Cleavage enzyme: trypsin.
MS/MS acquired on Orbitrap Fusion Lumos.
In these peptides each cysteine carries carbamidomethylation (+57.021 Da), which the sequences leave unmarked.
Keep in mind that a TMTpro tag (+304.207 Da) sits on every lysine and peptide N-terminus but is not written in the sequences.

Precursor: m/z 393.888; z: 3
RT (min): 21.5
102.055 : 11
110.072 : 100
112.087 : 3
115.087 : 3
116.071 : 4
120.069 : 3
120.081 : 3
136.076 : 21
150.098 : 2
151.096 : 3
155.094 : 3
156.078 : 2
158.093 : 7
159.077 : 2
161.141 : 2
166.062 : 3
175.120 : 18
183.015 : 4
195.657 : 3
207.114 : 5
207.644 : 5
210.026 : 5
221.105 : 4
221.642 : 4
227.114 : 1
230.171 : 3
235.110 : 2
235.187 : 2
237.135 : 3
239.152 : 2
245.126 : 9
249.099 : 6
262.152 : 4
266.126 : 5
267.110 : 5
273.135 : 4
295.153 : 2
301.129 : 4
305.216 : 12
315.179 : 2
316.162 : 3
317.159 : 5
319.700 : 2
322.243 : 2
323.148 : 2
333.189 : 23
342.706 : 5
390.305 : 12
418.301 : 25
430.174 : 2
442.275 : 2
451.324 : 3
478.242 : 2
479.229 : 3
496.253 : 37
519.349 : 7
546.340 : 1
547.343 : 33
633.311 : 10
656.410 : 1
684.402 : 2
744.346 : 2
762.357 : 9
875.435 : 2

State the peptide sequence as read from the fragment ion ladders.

Taking the precursor at m/z 393.888 with its charge of 3+, we get a neutral mass of 1178.642 Da.

Starting from water plus a proton (19.018), the y series reads from the C-terminus:
y1 175.120: +156.102 = R
y2 262.152: +87.032 = S
y3 333.189: +71.037 = A
y4 496.253: +163.064 = Y
y5 633.311: +137.058 = H
y6 762.357: +129.046 = E
Taking the last y ion from MH+ leaves 417.29 = L/I with the terminal +304.21

b series | from N-terminus | start H+ (1.007):
b1 418.301: +417.294 = L/I with the terminal +304.21
b2 547.343: +129.042 = E
b3 684.402: +137.059 = H

This spectrum was matched to IEHYASR, which has a computed mass of 1178.637 Da. Caveat: nothing in these steps tells L from I.

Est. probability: 99%
Ion assignments:
102.055,E immonium
110.072,H immonium
112.087,R-NH3 immonium
136.076,Y immonium
158.093,y1-NH3
159.077,int AS
175.120,y1
207.114,int YA-CO
235.110,int YA
245.126,y2-NH3
249.099,int EH-H2O
262.152,y2
267.110,int EH
273.135,int HY-CO
301.129,int HY
305.216,intact tag
315.179,y3-H2O
316.162,y3-NH3
317.159,y5²⁺
333.189,y3
342.706,b3²⁺
390.305,a1
418.301,b1
430.174,int EHY
478.242,y4-H2O
479.229,y4-NH3
496.253,y4
519.349,a2
547.343,b2
633.311,y5
656.410,a3
684.402,b3
744.346,y6-H2O
762.357,y6